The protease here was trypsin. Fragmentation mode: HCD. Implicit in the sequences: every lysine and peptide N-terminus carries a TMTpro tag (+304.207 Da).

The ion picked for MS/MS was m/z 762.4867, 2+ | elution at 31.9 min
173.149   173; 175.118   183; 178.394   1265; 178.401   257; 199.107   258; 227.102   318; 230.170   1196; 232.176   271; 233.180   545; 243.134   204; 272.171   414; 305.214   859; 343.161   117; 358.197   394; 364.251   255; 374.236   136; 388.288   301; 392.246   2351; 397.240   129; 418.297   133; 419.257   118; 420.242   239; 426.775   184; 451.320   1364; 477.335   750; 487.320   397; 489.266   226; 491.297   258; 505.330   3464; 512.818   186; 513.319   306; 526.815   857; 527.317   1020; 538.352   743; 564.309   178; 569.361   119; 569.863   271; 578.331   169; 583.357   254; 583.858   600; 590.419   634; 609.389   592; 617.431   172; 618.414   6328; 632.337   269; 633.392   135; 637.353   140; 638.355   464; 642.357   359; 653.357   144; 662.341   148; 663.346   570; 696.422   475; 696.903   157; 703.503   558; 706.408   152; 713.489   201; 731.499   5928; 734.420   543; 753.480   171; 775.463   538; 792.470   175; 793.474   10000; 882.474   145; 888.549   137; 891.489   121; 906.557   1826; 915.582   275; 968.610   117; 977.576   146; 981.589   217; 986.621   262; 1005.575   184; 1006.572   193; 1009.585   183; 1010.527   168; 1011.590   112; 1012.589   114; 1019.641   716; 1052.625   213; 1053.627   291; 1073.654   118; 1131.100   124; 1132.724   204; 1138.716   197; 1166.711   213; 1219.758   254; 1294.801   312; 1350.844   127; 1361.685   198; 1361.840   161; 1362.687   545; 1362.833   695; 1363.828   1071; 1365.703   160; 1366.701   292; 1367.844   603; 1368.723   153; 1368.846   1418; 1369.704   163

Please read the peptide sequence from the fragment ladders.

Precursor record: m/z 762.4867 | charge 2+ | neutral mass 1522.959 Da.

In the y series, reading runs from the C-terminus and begins at water plus a proton (19.018):
y1 451.320: +432.302 = K(+304.21)
y2 538.352: +87.032 = S
y3 609.389: +71.037 = A
y4 696.422: +87.033 = S
y5 793.474: +97.052 = P
y6 906.557: +113.083 = L/I
y7 1019.641: +113.084 = L/I
y8 1132.724: +113.083 = L/I
Last y -> MH+ (whole peptide): 391.24 = S with the terminal +304.21

Stepping through the b ions from the N-terminus, beginning from a proton (1.007):
b1 392.246: +391.239 = S with the terminal +304.21
b2 505.330: +113.084 = L/I
b3 618.414: +113.084 = L/I
b4 731.499: +113.085 = L/I
b6 915.582: +184.083 = a gap, perhaps P + S
b7 986.621: +71.039 = A
b8 1073.654: +87.033 = S
Delta mass, final b ion to full peptide (MH+ minus water): 432.30 = K(+304.21)

The matched peptide is SIIIPSASK, calculated mass 1522.958 Da. The mass differences alone cannot distinguish L from I.

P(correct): 99%
Fragment ions:
| m/z | ion |
|---|---|
| 451.320 | y1 |
| 538.352 | y2 |
| 609.389 | y3 |
| 696.422 | y4 |
| 793.474 | y5 |
| 397.240 | y5++ |
| 906.557 | y6 |
| 1019.641 | y7 |
| 1132.724 | y8 |
| 392.246 | b1 |
| 505.330 | b2 |
| 618.414 | b3 |
| 731.499 | b4 |
| 915.582 | b6 |
| 986.621 | b7 |
| 1073.654 | b8 |
| 775.463 | y5-H2O |
| 888.549 | y6-H2O |
| 487.320 | b2-H2O |
| 713.489 | b4-H2O |
| 968.610 | b7-H2O |
| 364.251 | a1 |
| 477.335 | a2 |
| 590.419 | a3 |
| 703.503 | a4 |
| 753.480 | prec-H2O++ |
| 343.161 | int. PSAS |
| 305.214 | whole tag |